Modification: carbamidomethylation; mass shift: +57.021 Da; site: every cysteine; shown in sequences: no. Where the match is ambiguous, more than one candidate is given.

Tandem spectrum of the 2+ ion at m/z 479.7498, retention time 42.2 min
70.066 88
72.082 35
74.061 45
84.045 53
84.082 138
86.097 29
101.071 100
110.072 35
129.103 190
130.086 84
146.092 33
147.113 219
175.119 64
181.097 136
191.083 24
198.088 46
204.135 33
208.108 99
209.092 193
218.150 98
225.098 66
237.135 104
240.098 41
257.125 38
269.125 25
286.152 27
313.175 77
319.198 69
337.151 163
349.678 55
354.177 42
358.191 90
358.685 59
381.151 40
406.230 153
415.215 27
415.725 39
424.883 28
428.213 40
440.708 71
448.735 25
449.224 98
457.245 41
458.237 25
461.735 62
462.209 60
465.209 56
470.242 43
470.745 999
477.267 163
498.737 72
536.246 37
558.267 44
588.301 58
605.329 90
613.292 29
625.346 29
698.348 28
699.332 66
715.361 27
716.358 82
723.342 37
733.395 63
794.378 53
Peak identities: y1 147.113, y2 218.150, y3 319.198, y4 406.230, y5 477.267, y6 605.329, y8^2+ 415.725, b3 354.177, y1-18 129.103, y1-17 130.086, y6-17 588.301, y7-17 716.358, y7-18^2+ 358.191, y7-17^2+ 358.685, b2-18 208.108, b2-17 209.092, b3-17 337.151, b4-17 465.209, b5-17 536.246, b7-18 723.342, b8-18 794.378, a1 101.071, p-18^2+ 470.745, internal QQ 257.125, internal PQQAST 613.292, immonium P 70.066, immonium T 74.061, immonium Q-17 84.045, immonium K-17 84.082
Putative peptide: QPQQASTAK (high)
Modifications: none | Calculated monoisotopic mass: 957.4880 Da | Error: -3.0 ppm | Order taken from the database: P2-Q3

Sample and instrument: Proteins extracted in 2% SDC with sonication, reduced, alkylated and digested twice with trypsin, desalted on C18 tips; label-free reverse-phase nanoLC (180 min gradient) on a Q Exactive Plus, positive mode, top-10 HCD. Proteolysis: trypsin. Precursor fragmentation: HCD.